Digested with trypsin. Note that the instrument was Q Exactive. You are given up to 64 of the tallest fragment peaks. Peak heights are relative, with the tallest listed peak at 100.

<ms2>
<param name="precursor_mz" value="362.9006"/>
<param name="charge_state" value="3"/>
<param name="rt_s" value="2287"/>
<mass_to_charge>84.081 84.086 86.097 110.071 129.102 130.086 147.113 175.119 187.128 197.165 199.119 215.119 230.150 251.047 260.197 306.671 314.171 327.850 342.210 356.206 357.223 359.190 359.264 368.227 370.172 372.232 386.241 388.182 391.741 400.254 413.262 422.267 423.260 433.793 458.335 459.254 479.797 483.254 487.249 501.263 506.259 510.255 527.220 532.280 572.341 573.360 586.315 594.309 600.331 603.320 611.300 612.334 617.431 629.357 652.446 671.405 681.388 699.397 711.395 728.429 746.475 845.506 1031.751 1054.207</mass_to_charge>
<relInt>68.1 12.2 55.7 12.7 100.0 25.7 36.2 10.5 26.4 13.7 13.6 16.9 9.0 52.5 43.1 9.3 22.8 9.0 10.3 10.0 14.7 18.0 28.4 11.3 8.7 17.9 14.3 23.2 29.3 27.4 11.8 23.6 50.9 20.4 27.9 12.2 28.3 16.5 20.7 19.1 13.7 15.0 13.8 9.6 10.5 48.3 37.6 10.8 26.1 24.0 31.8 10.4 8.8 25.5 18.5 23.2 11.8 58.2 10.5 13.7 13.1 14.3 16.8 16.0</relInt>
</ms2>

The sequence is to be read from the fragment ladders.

Precursor record: m/z 362.9006 | charge 3+ | neutral mass 1085.680 Da.

y series, C-terminal end first, starting from the mass of water plus a proton (19.018):
y1 147.113: +128.095 = K
y2 260.197: +113.084 = L/I
y3 359.264: +99.067 = V
y4 458.335: +99.071 = V
y5 573.360: +115.025 = D
y? 845.506: +272.146 = residues not identified by this step
MH+ minus the last y ion: 241.18 = tentatively K + L/I, order unknown

b ions, from the N-terminus, starting at a proton (1.007):
b? 386.241: +385.234 = residues not identified by this step
b? 629.357: +243.116 = tentatively D + K, or G + W, or R + S, order unknown
b? 728.429: +99.072 = V
Last b ion to whole peptide (MH+, less water): 340.25 = residues not identified by this step

Joining the ladders at b 386.241 and y 845.506: 144.05 = tentatively G + S, order unknown
Joining the ladders at b 386.241 and y 573.360: 128.09 = K

These singly charged ions give only part of the sequence: {241.18}{144.05}KDVVLK. L is written for L/I.

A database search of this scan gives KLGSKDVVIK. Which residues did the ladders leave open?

241.18 = KL (calculated 241.179)
144.05 = GS (calculated 144.053)
Peptide mass: 1085.681 Da (calculated).

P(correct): 99%
Fragment matches: [(129.102, "y1-H2O+"), (84.081, "imm(K-NH3)"), (86.097, "imm(L/I)"), (423.260, "y8++"), (573.360, "y5+"), (260.197, "y2+"), (147.113, "y1+"), (359.264, "y3+"), (479.797, "y9++"), (458.335, "y4+"), (130.086, "y1-NH3+"), (629.357, "b6+"), (388.182, "int GSKD"), (314.171, "int DVV"), (357.223, "parent-NH3+++"), (845.506, "y8+"), (386.241, "b4+"), (728.429, "b7+"), (368.227, "b4-H2O+"), (711.395, "b7-NH3+"), (612.334, "b6-NH3+"), (356.206, "b7-NH3++"), (306.671, "b6-NH3++")]